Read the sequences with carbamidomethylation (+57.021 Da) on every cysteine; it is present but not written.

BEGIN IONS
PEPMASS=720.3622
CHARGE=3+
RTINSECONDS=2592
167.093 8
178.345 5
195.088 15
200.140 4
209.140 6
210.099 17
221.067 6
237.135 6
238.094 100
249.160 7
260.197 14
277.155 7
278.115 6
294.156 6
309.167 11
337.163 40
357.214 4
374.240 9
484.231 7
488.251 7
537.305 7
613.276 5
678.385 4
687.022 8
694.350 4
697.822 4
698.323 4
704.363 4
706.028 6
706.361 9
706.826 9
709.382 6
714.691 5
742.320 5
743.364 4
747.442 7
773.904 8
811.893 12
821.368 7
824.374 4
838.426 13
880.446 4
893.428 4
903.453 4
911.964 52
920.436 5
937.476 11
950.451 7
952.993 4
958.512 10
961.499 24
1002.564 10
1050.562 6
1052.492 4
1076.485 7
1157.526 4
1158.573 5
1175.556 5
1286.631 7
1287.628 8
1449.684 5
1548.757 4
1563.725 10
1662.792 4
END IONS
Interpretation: (carb)-GHVFEEMQRPGTPLYNIK (confidence 80%)
Annotated peaks: 260.197 -> y2; 374.240 -> y3; 537.305 -> y4; 747.442 -> y6; 1002.564 -> y9; 709.382 -> y12^2+; 773.904 -> y13^2+; 838.426 -> y14^2+; 911.964 -> y15^2+; 961.499 -> y16^2+; 687.022 -> y17^3+; 238.094 -> b2; 337.163 -> b3; 484.231 -> b4; 613.276 -> b5; 742.320 -> b6; 1157.526 -> b9; 706.826 -> b12^2+; 811.893 -> b14^2+; 893.428 -> b15^2+; 950.451 -> b16^2+; 357.214 -> y3-NH3; 903.453 -> y15-NH3^2+; 952.993 -> y16-NH3^2+; 697.822 -> b12-H2O^2+; 210.099 -> a2; 309.167 -> a3; 714.691 -> parent-NH3^3+; 209.140 -> HV-CO internal; 237.135 -> HV internal; 249.160 -> LY-CO internal; 277.155 -> LY internal; 278.115 -> YN internal; 488.251 -> PLYN internal; 698.323 -> b12-H2O^2+ M+1

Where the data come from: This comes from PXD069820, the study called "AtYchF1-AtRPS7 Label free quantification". Organism(s): Arabidopsis thaliana. The sample: material: whole seedlings; time: 11 days old. Protein cleavage by trypsin. Note that the data were acquired on Orbitrap Fusion Lumos with HCD fragmentation.